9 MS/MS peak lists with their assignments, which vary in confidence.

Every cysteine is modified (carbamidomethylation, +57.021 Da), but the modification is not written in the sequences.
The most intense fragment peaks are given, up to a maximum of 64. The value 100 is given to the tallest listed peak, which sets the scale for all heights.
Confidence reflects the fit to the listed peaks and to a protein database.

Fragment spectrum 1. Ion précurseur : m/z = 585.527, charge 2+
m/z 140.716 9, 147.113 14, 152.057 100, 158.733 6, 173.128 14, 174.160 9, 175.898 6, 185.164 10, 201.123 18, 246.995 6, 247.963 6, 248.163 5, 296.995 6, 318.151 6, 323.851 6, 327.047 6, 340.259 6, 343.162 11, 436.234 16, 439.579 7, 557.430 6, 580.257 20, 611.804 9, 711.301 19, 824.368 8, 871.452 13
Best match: unknown

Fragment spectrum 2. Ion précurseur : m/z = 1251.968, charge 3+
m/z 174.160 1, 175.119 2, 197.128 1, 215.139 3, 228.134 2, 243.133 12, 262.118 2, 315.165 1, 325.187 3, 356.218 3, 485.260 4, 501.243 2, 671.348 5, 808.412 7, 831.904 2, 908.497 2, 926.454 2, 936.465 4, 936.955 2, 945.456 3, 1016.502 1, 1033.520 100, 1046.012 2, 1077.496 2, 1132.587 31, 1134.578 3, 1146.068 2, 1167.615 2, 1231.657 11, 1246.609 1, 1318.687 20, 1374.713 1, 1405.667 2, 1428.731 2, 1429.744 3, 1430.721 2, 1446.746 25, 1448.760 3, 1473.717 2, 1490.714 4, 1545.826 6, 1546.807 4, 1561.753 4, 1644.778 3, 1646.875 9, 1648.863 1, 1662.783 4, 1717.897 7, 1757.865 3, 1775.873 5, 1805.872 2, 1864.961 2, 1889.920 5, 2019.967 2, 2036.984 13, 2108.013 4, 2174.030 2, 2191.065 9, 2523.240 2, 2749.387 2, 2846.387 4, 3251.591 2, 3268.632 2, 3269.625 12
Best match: LEIEPVQVSHDQDATLNFATVQSVVPGAHGLYYR
How sure: 99%
Other contenders: none close
Peak labels:
m/z 174.160 1 ?, 175.119 2 y1, 197.128 1 int PV, 215.139 3 a2, 228.134 2 int VQ, 243.133 12 b2, 262.118 2 int NF, 315.165 1 int QVS, 325.187 3 int PVQ, 356.218 3 b3, 485.260 4 b4, 501.243 2 y3, 671.348 5 y5, 808.412 7 y6, 831.904 2 b15++, 908.497 2 b8, 926.454 2 ?, 936.465 4 y8, 936.955 2 b17-NH3++, 945.456 3 b17++, 1016.502 1 y9-NH3, 1033.520 100 y9, 1046.012 2 b19-NH3++, 1077.496 2 ?, 1132.587 31 b10, 1134.578 3 ?, 1146.068 2 b21-NH3++, 1167.615 2 ?, 1231.657 11 y11, 1246.609 1 ?, 1318.687 20 y12, 1374.713 1 ?, 1405.667 2 ?, 1428.731 2 y13-H2O, 1429.744 3 y13-NH3, 1430.721 2 ?, 1446.746 25 y13, 1448.760 3 ?, 1473.717 2 b28++, 1490.714 4 b13, 1545.826 6 y14, 1546.807 4 ?, 1561.753 4 b14, 1644.778 3 b15-H2O, 1646.875 9 y15, 1648.863 1 ?, 1662.783 4 b15, 1717.897 7 y16, 1757.865 3 b16-H2O, 1775.873 5 b16, 1805.872 2 ?, 1864.961 2 y17, 1889.920 5 b17, 2019.967 2 b18-NH3, 2036.984 13 b18, 2108.013 4 b19, 2174.030 2 ?, 2191.065 9 b20-H2O, 2523.240 2 b23, 2749.387 2 ?, 2846.387 4 y26, 3251.591 2 y30-H2O, 3268.632 2 ?, 3269.625 12 y30

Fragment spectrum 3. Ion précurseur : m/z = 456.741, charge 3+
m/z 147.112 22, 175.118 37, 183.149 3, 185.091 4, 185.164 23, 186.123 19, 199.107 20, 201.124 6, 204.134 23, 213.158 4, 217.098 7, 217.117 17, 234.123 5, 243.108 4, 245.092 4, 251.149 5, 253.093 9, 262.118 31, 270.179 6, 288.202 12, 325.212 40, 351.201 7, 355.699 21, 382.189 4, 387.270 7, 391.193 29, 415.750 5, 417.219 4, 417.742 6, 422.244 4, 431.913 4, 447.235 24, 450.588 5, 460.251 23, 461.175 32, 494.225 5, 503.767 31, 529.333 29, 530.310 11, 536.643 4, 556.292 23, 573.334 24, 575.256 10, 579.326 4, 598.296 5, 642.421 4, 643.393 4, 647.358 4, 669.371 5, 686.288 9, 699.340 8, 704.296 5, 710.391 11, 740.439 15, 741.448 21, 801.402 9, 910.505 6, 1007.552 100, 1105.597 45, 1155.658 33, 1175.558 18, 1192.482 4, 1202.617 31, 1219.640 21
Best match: unknown

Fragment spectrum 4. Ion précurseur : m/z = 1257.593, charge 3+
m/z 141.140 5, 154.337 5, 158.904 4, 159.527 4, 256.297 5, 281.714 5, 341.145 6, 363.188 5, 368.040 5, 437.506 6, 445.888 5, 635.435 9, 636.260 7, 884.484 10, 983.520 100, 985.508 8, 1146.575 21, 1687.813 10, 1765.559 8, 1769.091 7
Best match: AIYLSGWQVAADANSAGDMYPDQSLYPANSGPELAK
How sure: 60%
Other contenders: none close
Peak labels:
m/z 141.140 5 ?, 154.337 5 ?, 158.904 4 ?, 159.527 4 ?, 256.297 5 ?, 281.714 5 ?, 341.145 6 int PDQ, 363.188 5 ?, 368.040 5 ?, 437.506 6 ?, 445.888 5 ?, 635.435 9 ?, 636.260 7 ?, 884.484 10 ?, 983.520 100 y10, 985.508 8 ?, 1146.575 21 y11, 1687.813 10 ?, 1765.559 8 ?, 1769.091 7 ?

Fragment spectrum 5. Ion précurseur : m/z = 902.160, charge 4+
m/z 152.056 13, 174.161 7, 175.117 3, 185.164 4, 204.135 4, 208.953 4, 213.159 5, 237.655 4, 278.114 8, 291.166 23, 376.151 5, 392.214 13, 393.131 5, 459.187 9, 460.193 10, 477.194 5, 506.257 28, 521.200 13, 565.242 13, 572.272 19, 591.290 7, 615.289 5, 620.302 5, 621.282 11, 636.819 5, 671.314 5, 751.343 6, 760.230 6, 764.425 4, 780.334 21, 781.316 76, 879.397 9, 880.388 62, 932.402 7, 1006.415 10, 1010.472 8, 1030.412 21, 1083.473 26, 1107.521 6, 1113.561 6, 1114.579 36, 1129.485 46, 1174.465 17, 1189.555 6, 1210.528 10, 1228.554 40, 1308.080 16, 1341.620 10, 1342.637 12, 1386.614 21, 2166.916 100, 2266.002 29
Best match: GGYDQGPPEEVVLVGVFSHQCQDDIVCNNTSGK
How sure: 90%
Other contenders: none close
Peak labels:
m/z 152.056 13 ?, 174.161 7 ?, 175.117 3 ?, 185.164 4 ?, 204.135 4 y2, 208.953 4 ?, 213.159 5 ?, 237.655 4 ?, 278.114 8 b3, 291.166 23 y3, 376.151 5 ?, 392.214 13 y4, 393.131 5 ?, 459.187 9 ?, 460.193 10 ?, 477.194 5 ?, 506.257 28 y5, 521.200 13 b5, 565.242 13 ?, 572.272 19 ?, 591.290 7 ?, 615.289 5 ?, 620.302 5 y6, 621.282 11 ?, 636.819 5 ?, 671.314 5 ?, 751.343 6 ?, 760.230 6 ?, 764.425 4 ?, 780.334 21 y7, 781.316 76 ?, 879.397 9 y8, 880.388 62 ?, 932.402 7 ?, 1006.415 10 ?, 1010.472 8 ?, 1030.412 21 b10, 1083.473 26 y19++, 1107.521 6 y10, 1113.561 6 ?, 1114.579 36 ?, 1129.485 46 b11, 1174.465 17 ?, 1189.555 6 y21++, 1210.528 10 b12-H2O, 1228.554 40 b12, 1308.080 16 ?, 1341.620 10 b13, 1342.637 12 ?, 1386.614 21 ?, 2166.916 100 ?, 2266.002 29 ?

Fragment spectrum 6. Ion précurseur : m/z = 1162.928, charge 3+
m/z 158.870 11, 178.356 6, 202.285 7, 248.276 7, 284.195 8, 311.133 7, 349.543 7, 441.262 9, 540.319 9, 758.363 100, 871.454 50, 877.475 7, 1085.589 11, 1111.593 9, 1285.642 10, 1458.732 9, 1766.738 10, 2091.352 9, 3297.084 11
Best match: AVIANAPSSDAHVQQLEQAVATAETLIPDLEER
How sure: 60%
Other contenders: none close
Peak labels:
m/z 158.870 11 ?, 178.356 6 ?, 202.285 7 ?, 248.276 7 ?, 284.195 8 b3, 311.133 7 ?, 349.543 7 ?, 441.262 9 ?, 540.319 9 b6, 758.363 100 y6, 871.454 50 y7, 877.475 7 ?, 1085.589 11 y9, 1111.593 9 ?, 1285.642 10 y11, 1458.732 9 ?, 1766.738 10 ?, 2091.352 9 ?, 3297.084 11 ?

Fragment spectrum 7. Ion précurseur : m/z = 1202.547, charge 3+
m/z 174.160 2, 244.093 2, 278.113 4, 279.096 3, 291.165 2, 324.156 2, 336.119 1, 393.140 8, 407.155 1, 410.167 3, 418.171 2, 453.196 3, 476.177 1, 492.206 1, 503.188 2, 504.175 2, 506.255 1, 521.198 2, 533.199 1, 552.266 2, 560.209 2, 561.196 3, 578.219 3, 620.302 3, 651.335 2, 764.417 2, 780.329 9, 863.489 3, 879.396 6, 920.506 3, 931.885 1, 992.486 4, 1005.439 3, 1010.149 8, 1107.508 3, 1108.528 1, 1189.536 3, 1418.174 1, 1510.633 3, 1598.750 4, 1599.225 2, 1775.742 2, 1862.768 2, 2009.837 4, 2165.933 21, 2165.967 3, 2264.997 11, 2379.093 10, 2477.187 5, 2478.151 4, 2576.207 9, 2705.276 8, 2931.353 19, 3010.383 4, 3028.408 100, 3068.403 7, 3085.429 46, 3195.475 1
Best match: GGYDQGPPEEVVLVGVFSHQCQDDIVCNNTSGK
How sure: 99%
Other contenders: none close
Peak labels:
m/z 174.160 2 ?, 244.093 2 int DQ, 278.113 4 b3, 279.096 3 int YD, 291.165 2 y3, 324.156 2 int PPE, 336.119 1 int GYD, 393.140 8 b4, 407.155 1 int YDQ, 410.167 3 ?, 418.171 2 ?, 453.196 3 int PPEE, 476.177 1 ?, 492.206 1 ?, 503.188 2 b5-H2O, 504.175 2 b5-NH3, 506.255 1 y5, 521.198 2 b5, 533.199 1 ?, 552.266 2 int PPEEV, 560.209 2 b6-H2O, 561.196 3 b6-NH3, 578.219 3 b6, 620.302 3 y6, 651.335 2 int PPEEVV, 764.417 2 ?, 780.329 9 y7, 863.489 3 ?, 879.396 6 y8, 920.506 3 ?, 931.885 1 y16++, 992.486 4 y9, 1005.439 3 ?, 1010.149 8 ?, 1107.508 3 y10, 1108.528 1 ?, 1189.536 3 y21++, 1418.174 1 ?, 1510.633 3 y13, 1598.750 4 y29-NH3++, 1599.225 2 ?, 1775.742 2 y15, 1862.768 2 y16, 2009.837 4 y17, 2165.933 21 y19, 2165.967 3 ?, 2264.997 11 y20, 2379.093 10 ?, 2477.187 5 ?, 2478.151 4 ?, 2576.207 9 y23, 2705.276 8 y24, 2931.353 19 y26, 3010.383 4 y27-H2O, 3028.408 100 y27, 3068.403 7 y28-NH3, 3085.429 46 y28, 3195.475 1 y29-H2O

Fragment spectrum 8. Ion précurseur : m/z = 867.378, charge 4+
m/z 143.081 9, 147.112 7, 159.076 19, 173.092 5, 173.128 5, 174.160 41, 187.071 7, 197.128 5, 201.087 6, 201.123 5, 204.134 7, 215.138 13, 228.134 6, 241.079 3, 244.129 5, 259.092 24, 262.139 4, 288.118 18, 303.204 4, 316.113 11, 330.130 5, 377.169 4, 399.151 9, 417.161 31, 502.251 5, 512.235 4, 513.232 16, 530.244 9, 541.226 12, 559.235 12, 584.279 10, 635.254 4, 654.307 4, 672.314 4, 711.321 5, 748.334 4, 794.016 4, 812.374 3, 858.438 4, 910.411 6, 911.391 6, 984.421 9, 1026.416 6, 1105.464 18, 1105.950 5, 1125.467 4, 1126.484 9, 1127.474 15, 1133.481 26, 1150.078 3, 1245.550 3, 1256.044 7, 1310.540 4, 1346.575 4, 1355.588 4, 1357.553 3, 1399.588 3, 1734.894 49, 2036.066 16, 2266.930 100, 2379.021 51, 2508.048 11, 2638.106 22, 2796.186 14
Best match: AATGEEISAEELGGADLHCGESGVTDYYAHNDK
How sure: 90%
Other contenders: none close
Peak labels:
m/z 143.081 9 b2, 147.112 7 y1, 159.076 19 ?, 173.092 5 ?, 173.128 5 ?, 174.160 41 ?, 187.071 7 ?, 197.128 5 ?, 201.087 6 ?, 201.123 5 ?, 204.134 7 ?, 215.138 13 ?, 228.134 6 int LGG, 241.079 3 ?, 244.129 5 b3, 259.092 24 ?, 262.139 4 y2, 288.118 18 int TGE, 303.204 4 ?, 316.113 11 int GEE, 330.130 5 int AEE, 377.169 4 ?, 399.151 9 ?, 417.161 31 int TGEE, 502.251 5 ?, 512.235 4 ?, 513.232 16 y4, 530.244 9 ?, 541.226 12 b6-H2O, 559.235 12 b6, 584.279 10 y5, 635.254 4 ?, 654.307 4 b7-H2O, 672.314 4 b7, 711.321 5 ?, 748.334 4 ?, 794.016 4 ?, 812.374 3 b9-H2O, 858.438 4 ?, 910.411 6 y7, 911.391 6 ?, 984.421 9 ?, 1026.416 6 ?, 1105.464 18 ?, 1105.950 5 ?, 1125.467 4 ?, 1126.484 9 y9, 1127.474 15 ?, 1133.481 26 y21++, 1150.078 3 ?, 1245.550 3 y23-H2O++, 1256.044 7 ?, 1310.540 4 y24-NH3++, 1346.575 4 ?, 1355.588 4 ?, 1357.553 3 ?, 1399.588 3 ?, 1734.894 49 ?, 2036.066 16 ?, 2266.930 100 ?, 2379.021 51 y22, 2508.048 11 y23, 2638.106 22 ?, 2796.186 14 ?

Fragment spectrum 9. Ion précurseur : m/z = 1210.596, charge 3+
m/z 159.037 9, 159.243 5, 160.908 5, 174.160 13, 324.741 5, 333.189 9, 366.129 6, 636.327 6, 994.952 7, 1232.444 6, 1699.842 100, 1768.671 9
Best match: GIDVPDITHVLNYDFPM(ox)DIEEYVHRVGRTGR
How sure: 60%
Other contenders: none close
Peak labels:
m/z 159.037 9 ?, 159.243 5 ?, 160.908 5 ?, 174.160 13 ?, 324.741 5 ?, 333.189 9 y3, 366.129 6 ?, 636.327 6 ?, 994.952 7 ?, 1232.444 6 ?, 1699.842 100 b15, 1768.671 9 ?

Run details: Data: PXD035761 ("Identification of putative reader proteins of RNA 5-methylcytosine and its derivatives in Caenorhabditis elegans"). Sample source (organism): Caenorhabditis elegans. Digest: trypsin. For these measurements the instrument was Q Exactive. Multiply charged fragments may be listed at their singly charged m/z, since the data were charge-deconvoluted.